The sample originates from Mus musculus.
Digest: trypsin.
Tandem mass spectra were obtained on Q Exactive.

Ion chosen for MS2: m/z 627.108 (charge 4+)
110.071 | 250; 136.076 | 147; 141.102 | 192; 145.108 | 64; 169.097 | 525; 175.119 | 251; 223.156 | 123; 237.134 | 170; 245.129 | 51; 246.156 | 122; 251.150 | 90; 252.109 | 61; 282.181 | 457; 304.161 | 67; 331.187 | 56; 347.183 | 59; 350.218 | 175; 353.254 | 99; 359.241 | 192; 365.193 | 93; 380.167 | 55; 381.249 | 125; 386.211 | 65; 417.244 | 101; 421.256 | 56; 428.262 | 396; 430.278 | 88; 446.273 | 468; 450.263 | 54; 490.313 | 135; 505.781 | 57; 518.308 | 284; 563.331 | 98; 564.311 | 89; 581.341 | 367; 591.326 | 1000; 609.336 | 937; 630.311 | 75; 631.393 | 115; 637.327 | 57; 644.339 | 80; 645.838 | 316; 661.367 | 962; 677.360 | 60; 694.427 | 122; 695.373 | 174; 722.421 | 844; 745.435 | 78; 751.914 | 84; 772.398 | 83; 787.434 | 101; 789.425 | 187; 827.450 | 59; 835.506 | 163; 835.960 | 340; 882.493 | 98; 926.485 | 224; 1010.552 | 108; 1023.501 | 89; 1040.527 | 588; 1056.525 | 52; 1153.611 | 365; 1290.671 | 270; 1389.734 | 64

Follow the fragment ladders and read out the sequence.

Neutral precursor mass: 2504.403 Da, from m/z 627.108 at charge 4+.

Take water plus a proton (19.018) as the start and read the y series from the C-terminus:
y1 175.119: +156.101 = R
y2 304.161: +129.042 = E
y3 417.244: +113.083 = L/I
y4 564.311: +147.067 = F
y5 661.367: +97.056 = P
y6 789.425: +128.058 = Q
y7 926.485: +137.060 = H
y8 1040.527: +114.042 = N
y9 1153.611: +113.084 = L/I
y10 1290.671: +137.060 = H
y11 1389.734: +99.063 = V
Delta (MH+ - last y): 1115.68 = an open gap

Series: b; read from: N-terminus; start: a proton (1.007):
b1 246.156: +245.149 = T with the terminal +144.10
b2 359.241: +113.085 = L/I
b3 446.273: +87.032 = S
b4 609.336: +163.063 = Y
b5 722.421: +113.085 = L/I
b6 835.506: +113.085 = L/I

The complement of y 1389.734 lies 281.18 from b 835.506: an open gap

Sequence with mass gaps: [+144.1021]-TLSYLL[gap 281.18]VHLNHQPFLER. L stands for leucine or isoleucine, which have the same mass.

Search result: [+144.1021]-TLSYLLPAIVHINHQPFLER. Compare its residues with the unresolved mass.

Gap 281.18 -> PAI (281.174)
Whole peptide: calculated 2504.403 Da, measured 2504.403.

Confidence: secure
Annotation: 175.119 [y(1)], 304.161 [y(2)], 417.244 [y(3)], 564.311 [y(4)], 661.367 [y(5)], 331.187 [y(5)++], 789.425 [y(6)], 926.485 [y(7)], 1040.527 [y(8)], 1153.611 [y(9)], 1290.671 [y(10)], 645.838 [y(10)++], 1389.734 [y(11)], 695.373 [y(11)++], 751.914 [y(12)++], 787.434 [y(13)++], 835.960 [y(14)++], 246.156 [b(1)], 359.241 [b(2)], 446.273 [b(3)], 609.336 [b(4)], 722.421 [b(5)], 835.506 [b(6)], 644.339 [y(5)-NH3], 772.398 [y(6)-NH3], 386.211 [y(6)-H2O++], 1023.501 [y(8)-NH3], 637.327 [y(10)-NH3++], 827.450 [y(14)-NH3++], 428.262 [b(3)-H2O], 591.326 [b(4)-H2O], 581.341 [a(4)], 694.427 [a(5)], 141.102 [internal-PA-CO], 169.097 [internal-PA], 223.156 [internal-HI-CO], 237.134 [internal-VH], 245.129 [internal-PF], 251.150 [internal-HI], 252.109 [internal-NH], 282.181 [internal-LPA], 350.218 [internal-IVH], 365.193 [internal-HIN], 380.167 [internal-NHQ], 381.249 [internal-PAIV], 421.256 [internal-AIVH], 518.308 [internal-PAIVH], 631.393 [internal-PAIVHI], 110.071 [imm(H)], 136.076 [imm(Y)], 145.108 [cleaved tag]